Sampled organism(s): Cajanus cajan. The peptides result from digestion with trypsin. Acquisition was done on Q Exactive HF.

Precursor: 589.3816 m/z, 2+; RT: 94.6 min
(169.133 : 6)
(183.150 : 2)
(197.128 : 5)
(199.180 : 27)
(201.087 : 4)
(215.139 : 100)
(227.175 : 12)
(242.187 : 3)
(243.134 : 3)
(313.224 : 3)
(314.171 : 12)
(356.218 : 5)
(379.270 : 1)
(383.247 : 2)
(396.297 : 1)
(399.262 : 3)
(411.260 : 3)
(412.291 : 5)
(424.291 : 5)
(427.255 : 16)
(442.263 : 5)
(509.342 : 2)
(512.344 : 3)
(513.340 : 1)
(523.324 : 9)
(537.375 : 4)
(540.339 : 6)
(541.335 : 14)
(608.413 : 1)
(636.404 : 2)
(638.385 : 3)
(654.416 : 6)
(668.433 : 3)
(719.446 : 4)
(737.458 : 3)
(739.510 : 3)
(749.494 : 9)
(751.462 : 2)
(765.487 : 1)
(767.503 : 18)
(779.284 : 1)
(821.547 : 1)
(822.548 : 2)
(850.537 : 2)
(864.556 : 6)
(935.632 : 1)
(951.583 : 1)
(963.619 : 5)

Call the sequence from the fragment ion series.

Neutral precursor mass: 1176.749 Da, from m/z 589.3816 at charge 2+.

The y-ion series, read from the C-terminus, with a start of 19.018 (water plus a proton):
y2 215.139: +196.121 = a gap that could be P + V
y4 411.260: +196.121 = a gap that could be P + V
y(n) 822.548: +411.288 = a gap, not read here
y(n) 951.583: +129.035 = E
Intact peptide (MH+) less the final y ion: 226.17 = maybe L/I + L/I

The b series goes from the N-terminus, and its starting value is a proton (1.007):
b2 227.175: +226.168 = maybe L/I + L/I
b3 356.218: +129.043 = E
b4 427.255: +71.037 = A
b5 540.339: +113.084 = L/I
b6 668.433: +128.094 = K
b7 767.503: +99.070 = V
b8 864.556: +97.053 = P
b9 963.619: +99.063 = V
Delta (MH+ - H2O - last b): 196.13 = a gap that could be P + V

Combined: [226.168 Da]EALKVPV[196.121 Da]. These steps give only the mass of each gap. L = Leu or Ile.

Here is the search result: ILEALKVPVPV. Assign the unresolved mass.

226.168 Da is IL, whose residues add up to 226.168.
196.121 Da is PV, whose residues add up to 196.121.
Calculated mass 1176.748 Da; observed 1176.749 Da.

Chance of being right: 0.99
Assigned peaks:
m/z 215.139: y2
m/z 411.260: y4
m/z 822.548: y8
m/z 951.583: y9
m/z 227.175: b2
m/z 356.218: b3
m/z 427.255: b4
m/z 540.339: b5
m/z 668.433: b6
m/z 767.503: b7
m/z 864.556: b8
m/z 963.619: b9
m/z 197.128: y2-H2O
m/z 749.494: b7-H2O
m/z 199.180: a2
m/z 399.262: a4
m/z 512.344: a5
m/z 739.510: a7
m/z 935.632: a9
m/z 201.087: internal EA
m/z 242.187: internal LK
m/z 243.134: internal LE
m/z 313.224: internal ALK
m/z 314.171: internal LEA
m/z 412.291: internal ALKV
m/z 424.291: internal KVPV
m/z 442.263: internal EALK